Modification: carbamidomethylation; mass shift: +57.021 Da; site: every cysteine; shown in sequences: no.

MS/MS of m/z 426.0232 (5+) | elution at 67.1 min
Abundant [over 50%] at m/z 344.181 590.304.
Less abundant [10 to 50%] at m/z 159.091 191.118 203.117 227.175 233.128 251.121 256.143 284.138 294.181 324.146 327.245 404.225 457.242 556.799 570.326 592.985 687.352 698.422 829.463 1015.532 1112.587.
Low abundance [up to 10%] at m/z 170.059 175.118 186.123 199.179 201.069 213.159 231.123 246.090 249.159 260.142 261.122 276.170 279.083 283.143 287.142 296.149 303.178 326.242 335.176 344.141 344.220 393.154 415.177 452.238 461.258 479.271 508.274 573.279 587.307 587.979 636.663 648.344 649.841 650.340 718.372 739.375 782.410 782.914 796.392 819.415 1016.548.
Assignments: 294.181 [y2], 457.242 [y3], 570.326 [y4], 698.422 [y5], 829.463 [y6], 1015.532 [y7], 508.274 [y7^2+], 1112.587 [y8], 556.799 [y8^2+], 649.841 [y9^2+], 718.372 [y10^2+], 782.410 [y11^2+], 592.985 [y13^3+], 636.663 [y14^3+], 276.170 [y2-H2O], 191.118 [a2], 415.177 [internal-PWM], 452.238 [internal-KHW], 479.271 [internal-NVKH], 819.415 [internal-PWMKLY], 159.091 [imm(W)], 650.340 [y9^2+ 13C], 782.914 [y11^2+ 13C]
ID: AFMNVKHWPWMKLYFK [99%]
Precursor error: +0.1 ppm | Intensity explained: 31% | Precursor neutral mass: 2125.080 Da

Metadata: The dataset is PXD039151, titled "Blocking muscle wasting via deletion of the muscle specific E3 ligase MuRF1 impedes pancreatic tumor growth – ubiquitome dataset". The specimen is from Mus musculus. Sample details: material: tibialis anterior muscle (pooled); extract: diGly (K-ε-GG) ubiquitin remnant peptide enrichment. Digest: trypsin. Setup: Orbitrap Fusion Lumos, HCD.